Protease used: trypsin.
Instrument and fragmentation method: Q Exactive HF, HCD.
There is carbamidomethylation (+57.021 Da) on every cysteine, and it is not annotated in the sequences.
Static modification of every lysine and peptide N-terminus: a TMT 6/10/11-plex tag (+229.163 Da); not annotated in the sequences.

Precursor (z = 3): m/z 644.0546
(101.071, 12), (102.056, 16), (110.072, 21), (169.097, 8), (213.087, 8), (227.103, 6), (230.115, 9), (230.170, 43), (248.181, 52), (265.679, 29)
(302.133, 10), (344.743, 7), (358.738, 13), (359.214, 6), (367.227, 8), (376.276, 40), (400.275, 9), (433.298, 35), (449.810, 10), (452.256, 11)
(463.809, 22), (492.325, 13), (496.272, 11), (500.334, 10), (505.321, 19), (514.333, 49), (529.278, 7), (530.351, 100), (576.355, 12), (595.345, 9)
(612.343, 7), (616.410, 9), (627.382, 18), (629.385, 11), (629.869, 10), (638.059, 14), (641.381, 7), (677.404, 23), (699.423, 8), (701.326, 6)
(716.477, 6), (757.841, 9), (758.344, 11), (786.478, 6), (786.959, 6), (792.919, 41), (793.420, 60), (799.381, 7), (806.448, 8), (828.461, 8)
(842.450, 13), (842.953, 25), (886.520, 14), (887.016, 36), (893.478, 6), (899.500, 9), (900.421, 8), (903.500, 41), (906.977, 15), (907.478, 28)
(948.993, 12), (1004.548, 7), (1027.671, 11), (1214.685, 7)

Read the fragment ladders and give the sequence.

The precursor's neutral mass is 1929.142 Da, given m/z 644.0546 and charge 3+.

y series, C-terminal end first, starting from the mass of water plus a proton (19.018):
y1 376.276: +357.258 = K(+229.16)
y2 505.321: +129.045 = E
y3 576.355: +71.034 = A
y4 677.404: +101.049 = T
y5 806.448: +129.044 = E
y6 903.500: +97.052 = P
y7 1004.548: +101.048 = T
y9 1214.685: +210.137 = possibly L/I + P (order not shown)
From the end of the y ladder to the whole peptide (MH+): 715.46 = possibly E + K(+229.16), after taking off the terminal +229.16 (order not shown)

b ladder as read from the N-terminus, with a proton (1.007) as the base:
b1 359.214: +358.207 = a mass that would fit E, after taking off the terminal +229.16
b2 716.477: +357.263 = K(+229.16)
b? 1027.671: +311.194 = a gap, left open

Putting the steps together: <358.207>K<210.137>TPETAEK. This is not a full sequence.

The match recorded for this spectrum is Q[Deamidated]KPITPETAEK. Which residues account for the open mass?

358.207: [TMT6plex]-Q[Deamidated], 358.206 by calculation
210.137: PI, 210.137 by calculation
The peptide's calculated mass is 1929.139 Da.

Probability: 0.99
Explained peaks: {"102.056": "imm. E", "230.170": "whole tag", "302.133": "int. ETA", "358.738": "b2^2", "359.214": "b1", "376.276": "y1", "452.256": "y6^2", "463.809": "b4^2", "505.321": "y2", "514.333": "b5^2", "576.355": "y3", "627.382": "b7^2", "638.059": "precursor-H2O^3", "677.404": "y4", "716.477": "b2", "786.478": "y10^2", "806.448": "y5", "903.500": "y6", "1004.548": "y7", "1027.671": "b5", "1214.685": "y9"}